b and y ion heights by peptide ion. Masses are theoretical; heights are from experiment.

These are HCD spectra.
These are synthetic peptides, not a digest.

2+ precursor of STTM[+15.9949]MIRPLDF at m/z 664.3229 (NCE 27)
166.09 = 17 [y1], 189.09 = 13 [b2],
281.11 = 17 [y2], 437.17 = 9 [b4],
491.25 = 53 [y4], 519.76 = 8 [y8^2+],
568.21 = 17 [b5], 570.28 = 40 [y9^2+],
581.78 = 11 [b10^2+], 647.35 = 100 [y5],
681.29 = 11 [b6], 760.44 = 47 [y6],
837.40 = 68 [b7], 891.48 = 82 [y7],
1038.51 = 42 [y8], 1047.53 = 17 [b9],
1139.56 = 32 [y9], 1162.56 = 10 [b10]

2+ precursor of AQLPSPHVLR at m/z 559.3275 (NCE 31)
175.12 = 7 [y1], 200.10 = 63 [b2],
288.20 = 3 [y2], 311.20 = 10 [y5^2+],
313.19 = 10 [b3], 354.71 = 2 [y6^2+],
387.27 = 2 [y3], 403.24 = 21 [y7^2+],
459.78 = 11 [y8^2+], 524.33 = 2 [y4],
621.38 = 10 [y5], 708.42 = 8 [y6],
805.47 = 100 [y7], 918.55 = 17 [y8]

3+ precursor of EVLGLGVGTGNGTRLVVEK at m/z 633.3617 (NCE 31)
147.11 = 45 [y1], 229.12 = 92 [b2],
276.16 = 12 [y2], 342.20 = 8 [b3],
375.22 = 10 [y3], 399.22 = 12 [b4],
451.28 = 2 [y8^2+], 474.29 = 4 [y4],
512.31 = 4 [b5], 536.81 = 4 [y10^2+],
587.33 = 5 [y11^2+], 615.84 = 61 [y12^2+],
665.38 = 18 [y13^2+], 693.89 = 100 [y14^2+],
750.43 = 23 [y15^2+], 762.43 = 3 [b16^2+],
778.94 = 72 [y16^2+], 826.47 = 6 [b9],
835.48 = 71 [y17^2+], 1015.59 = 3 [y9],
1072.61 = 6 [y10], 1230.68 = 10 [y12],
1386.77 = 2 [y14]

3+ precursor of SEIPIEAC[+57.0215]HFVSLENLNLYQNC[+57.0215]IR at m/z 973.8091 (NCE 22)
175.12 = 26 [y1], 217.08 = 2 [b2],
288.20 = 10 [y2], 330.17 = 12 [b3],
345.67 = 1 [y5^2+], 427.20 = 7 [y6^2+],
448.23 = 16 [y3], 483.74 = 3 [y7^2+],
519.24 = 1 [b9^2+], 540.30 = 5 [b5],
540.77 = 9 [y8^2+], 562.28 = 40 [y4],
592.77 = 2 [b10^2+], 597.31 = 9 [y9^2+],
642.31 = 12 [b11^2+], 654.33 = 9 [y10^2+],
669.35 = 5 [b6], 685.82 = 6 [b12^2+],
690.34 = 52 [y5], 718.85 = 4 [y11^2+],
740.38 = 2 [b7], 742.37 = 6 [b13^2+],
775.39 = 5 [y12^2+], 806.89 = 15 [b14^2+],
818.91 = 8 [y13^2+], 853.40 = 100 [y6],
863.91 = 29 [b15^2+], 868.44 = 3 [y14^2+],
900.41 = 1 [b8], 920.45 = 39 [b16^2+],
941.98 = 2 [y15^2+], 966.48 = 33 [y7],
977.47 = 26 [b17^2+], 1010.51 = 2 [y16^2+],
1034.01 = 35 [b18^2+], 1037.47 = 2 [b9],
1080.53 = 59 [y8], 1090.52 = 4 [y17^2+],
1115.55 = 6 [b19^2+], 1126.04 = 4 [y18^2+],
1179.58 = 6 [b20^2+], 1184.54 = 2 [b10],
1190.56 = 4 [y19^2+], 1193.61 = 10 [y9],
1236.60 = 2 [b21^2+], 1247.10 = 2 [y20^2+],
1283.61 = 16 [b11], 1295.63 = 29 [y21^2+],
1307.65 = 12 [y10], 1316.61 = 2 [b22^2+],
1370.64 = 4 [b12], 1373.15 = 3 [b23^2+],
1436.70 = 5 [y11], 1483.72 = 4 [b13],
1612.77 = 4 [b14], 1636.81 = 3 [y13],
1726.81 = 2 [b15], 1839.89 = 1 [b16]

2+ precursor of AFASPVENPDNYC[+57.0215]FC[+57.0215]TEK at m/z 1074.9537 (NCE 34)
147.11 = 15 [y1], 219.11 = 100 [b2],
276.16 = 10 [y2], 290.15 = 51 [b3],
474.23 = 8 [b5], 537.23 = 45 [y4],
667.26 = 9 [y10^2+], 684.30 = 39 [y5],
844.33 = 47 [y6], 1007.40 = 17 [y7],
1121.44 = 30 [y8], 1236.47 = 8 [y9],
1333.52 = 83 [y10], 1447.56 = 19 [y11],
1576.60 = 9 [y12]

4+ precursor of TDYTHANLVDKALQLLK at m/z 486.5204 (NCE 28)
147.11 = 20 [y1], 217.08 = 38 [b2],
260.20 = 9 [y2], 309.63 = 3 [b5^2+],
343.23 = 1 [y6^2+], 345.15 = 1 [b6^2+],
373.28 = 6 [y3], 380.15 = 3 [b3],
402.17 = 6 [b7^2+], 407.28 = 14 [y7^2+],
458.71 = 1 [b8^2+], 464.79 = 14 [y8^2+],
488.30 = 39 [y13^3+], 501.34 = 9 [y4],
514.33 = 11 [y9^2+], 521.98 = 43 [y14^3+],
570.87 = 6 [y10^2+], 576.33 = 89 [y15^3+],
614.42 = 18 [y5], 614.68 = 100 [y16^3+],
618.25 = 1 [b5], 627.89 = 9 [y11^2+],
663.41 = 25 [y12^2+], 685.46 = 26 [y6],
721.87 = 1 [b13^2+], 731.94 = 32 [y13^2+],
782.46 = 18 [y14^2+], 785.90 = 1 [b14^2+],
803.33 = 4 [b7], 813.56 = 6 [y7],
842.44 = 1 [b15^2+], 916.42 = 5 [b8],
928.58 = 19 [y8], 1015.48 = 1 [b9],
1027.65 = 3 [y9], 1130.51 = 2 [b10],
1254.78 = 1 [y11]

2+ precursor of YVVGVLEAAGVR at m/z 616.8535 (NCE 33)
175.12 = 9 [y1], 263.14 = 75 [b2],
274.19 = 1 [y2], 331.21 = 8 [y3],
362.21 = 5 [b3], 402.25 = 9 [y4],
407.74 = 1 [y8^2+], 419.23 = 18 [b4],
473.28 = 28 [y5], 485.79 = 3 [y10^2+],
518.30 = 4 [b5], 602.33 = 41 [y6],
715.41 = 80 [y7], 814.48 = 17 [y8],
871.50 = 95 [y9], 970.57 = 100 [y10],
1069.64 = 4 [y11]

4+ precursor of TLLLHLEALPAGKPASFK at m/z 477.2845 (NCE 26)
147.11 = 8 [y1], 215.14 = 24 [b2],
275.16 = 4 [y5^2+], 294.18 = 3 [y2],
301.51 = 3 [y9^3+], 339.20 = 1 [y6^2+],
367.71 = 1 [y7^2+], 451.76 = 46 [y9^2+],
489.28 = 43 [y14^3+], 508.30 = 1 [y10^2+],
526.97 = 21 [y15^3+], 543.82 = 3 [y11^2+],
549.30 = 22 [y5], 564.67 = 100 [y16^3+],
602.36 = 28 [y17^3+], 608.34 = 8 [y12^2+],
664.88 = 13 [y13^2+], 677.40 = 16 [y6],
733.41 = 13 [y14^2+], 734.42 = 13 [y7],
789.95 = 1 [y15^2+], 805.46 = 6 [y8],
891.53 = 6 [b8], 902.51 = 16 [y9],
1004.61 = 3 [b9], 1015.59 = 1 [y10]

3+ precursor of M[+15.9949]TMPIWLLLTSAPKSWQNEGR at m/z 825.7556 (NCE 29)
175.12 = 9 [y1], 249.09 = 56 [b2],
380.13 = 25 [b3], 551.28 = 5 [y9^2+],
680.83 = 4 [y12^2+], 737.38 = 10 [y13^2+],
793.92 = 14 [y14^2+], 850.46 = 15 [y15^2+],
876.40 = 6 [y7], 943.50 = 32 [y16^2+],
1000.04 = 6 [y17^2+], 1004.49 = 8 [y8],
1048.57 = 100 [y18^2+], 1101.54 = 28 [y9],
1114.09 = 13 [y19^2+], 1164.61 = 4 [y20^2+],
1172.58 = 14 [y10], 1259.61 = 14 [y11],
1360.66 = 18 [y12], 1473.74 = 6 [y13]

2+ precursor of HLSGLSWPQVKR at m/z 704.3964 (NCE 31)
175.12 = 19 [y1], 251.15 = 80 [b2],
303.21 = 3 [y2], 338.18 = 5 [b3],
395.20 = 4 [b4], 402.28 = 2 [y3],
508.29 = 8 [b5], 579.32 = 4 [y10^2+],
595.32 = 3 [b6], 627.39 = 20 [y5],
635.87 = 8 [y11^2+], 781.40 = 4 [b7],
813.47 = 11 [y6], 900.51 = 21 [y7],
1013.59 = 4 [y8], 1070.61 = 14 [y9],
1157.64 = 100 [y10], 1233.67 = 3 [b11],
1270.73 = 18 [y11]

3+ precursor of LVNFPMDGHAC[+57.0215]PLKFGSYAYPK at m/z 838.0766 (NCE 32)
147.11 = 32 [y1], 213.16 = 51 [b2],
244.17 = 100 [y2], 327.20 = 57 [b3],
407.23 = 15 [y3], 641.33 = 7 [y5],
785.38 = 20 [y7], 817.39 = 10 [b7],
905.93 = 9 [y16^2+], 932.45 = 23 [y8],
971.45 = 13 [y17^2+], 1019.98 = 51 [y18^2+],
1093.51 = 12 [y19^2+], 1270.68 = 17 [y11]

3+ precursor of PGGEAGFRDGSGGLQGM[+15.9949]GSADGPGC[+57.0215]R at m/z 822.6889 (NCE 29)
155.08 = 12 [b2], 175.12 = 6 [y1],
212.10 = 10 [b3], 341.15 = 22 [b4],
412.18 = 11 [b5], 444.20 = 6 [b9^2+],
469.20 = 3 [b6], 489.22 = 15 [y4],
512.20 = 5 [y10^2+], 540.71 = 8 [y11^2+],
544.74 = 3 [b12^2+], 546.25 = 100 [y5],
573.25 = 17 [b13^2+], 604.74 = 7 [y12^2+],
629.79 = 18 [b14^2+], 661.27 = 25 [y6],
661.28 = 25 [y13^2+], 693.82 = 43 [b15^2+],
718.31 = 3 [y15^2+], 722.33 = 18 [b16^2+],
732.31 = 29 [y7], 772.37 = 6 [b8],
795.85 = 13 [b17^2+], 819.34 = 19 [y8],
824.36 = 7 [b18^2+], 867.88 = 6 [b19^2+],
876.36 = 57 [y9], 887.40 = 9 [b9],
903.40 = 4 [b20^2+], 925.90 = 3 [y19^2+],
960.91 = 17 [b21^2+], 989.42 = 6 [b22^2+],
999.43 = 3 [y20^2+], 1023.40 = 11 [y10],
1027.94 = 18 [y21^2+], 1031.45 = 13 [b11],
1063.46 = 21 [y22^2+], 1080.42 = 37 [y11],
1088.48 = 7 [b12], 1145.50 = 17 [b13],
1156.49 = 12 [y24^2+], 1185.00 = 28 [y25^2+],
1208.48 = 8 [y12], 1258.58 = 30 [b14],
1386.64 = 16 [b15], 1443.66 = 6 [b16]

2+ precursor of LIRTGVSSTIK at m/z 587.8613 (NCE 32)
147.11 = 100 [y1], 227.18 = 6 [b2],
260.20 = 44 [y2], 320.71 = 2 [b6^2+],
361.24 = 9 [y3], 364.23 = 6 [b7^2+],
383.28 = 10 [b3], 407.74 = 4 [b8^2+],
448.28 = 5 [y4], 458.27 = 8 [b9^2+],
474.78 = 3 [y9^2+], 484.32 = 1 [b4],
531.32 = 3 [y10^2+], 535.31 = 8 [y5],
541.35 = 2 [b5], 634.38 = 1 [y6],
640.41 = 17 [b6], 691.40 = 4 [y7],
727.45 = 17 [b7], 792.45 = 12 [y8],
814.48 = 23 [b8], 915.53 = 100 [b9],
948.55 = 3 [y9], 1028.61 = 56 [b10],
1061.63 = 1 [y10]

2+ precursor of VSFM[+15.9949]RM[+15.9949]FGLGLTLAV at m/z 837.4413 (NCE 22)
302.21 = 7 [y3], 403.26 = 9 [y4],
579.78 = 10 [b10^2+], 636.32 = 18 [b11^2+],
686.84 = 56 [b12^2+], 743.38 = 51 [b13^2+],
778.90 = 100 [b14^2+], 1101.52 = 13 [b9],
1271.63 = 19 [b11], 1372.68 = 8 [b12]